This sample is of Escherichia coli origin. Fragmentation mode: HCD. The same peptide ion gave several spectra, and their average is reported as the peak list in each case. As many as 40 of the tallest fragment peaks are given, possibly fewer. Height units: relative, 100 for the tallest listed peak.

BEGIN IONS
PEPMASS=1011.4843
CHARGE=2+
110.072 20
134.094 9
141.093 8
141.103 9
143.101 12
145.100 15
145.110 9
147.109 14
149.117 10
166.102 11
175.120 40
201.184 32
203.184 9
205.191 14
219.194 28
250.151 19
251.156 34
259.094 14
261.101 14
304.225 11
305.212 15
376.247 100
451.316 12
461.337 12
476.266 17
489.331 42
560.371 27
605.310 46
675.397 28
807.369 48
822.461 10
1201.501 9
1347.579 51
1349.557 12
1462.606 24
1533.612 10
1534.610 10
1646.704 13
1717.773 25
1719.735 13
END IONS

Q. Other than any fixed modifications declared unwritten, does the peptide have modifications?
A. Yes, specifically an iTRAQ 8-plex tag on the N-terminus and deamidation on N4.

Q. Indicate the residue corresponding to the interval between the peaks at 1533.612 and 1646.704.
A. Gap 113.092: leucine or isoleucine (L/I), residue mass 113.084.

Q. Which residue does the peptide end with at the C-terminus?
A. Arginine [R].

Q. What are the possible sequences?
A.
- (itraq8)-ALAN(deam)FMFDSDEAMVR | high, 99%

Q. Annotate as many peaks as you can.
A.
175.12 y1+ +R
476.27 y4+ +AMV
605.31 y5+ +E
807.37 y7+ +SD
1347.58 y11+
1462.61 y12+ +N(deam)
1533.61 y13+ +A
1646.70 y14+ +L
376.25 b1+ +(itraq8)-A
489.33 b2+ +L
560.37 b3+ +A
675.40 b4+ +N(deam)
822.46 b5+ +F
461.34 a2+
305.21 cleaved tag
1534.61 y13+ M+1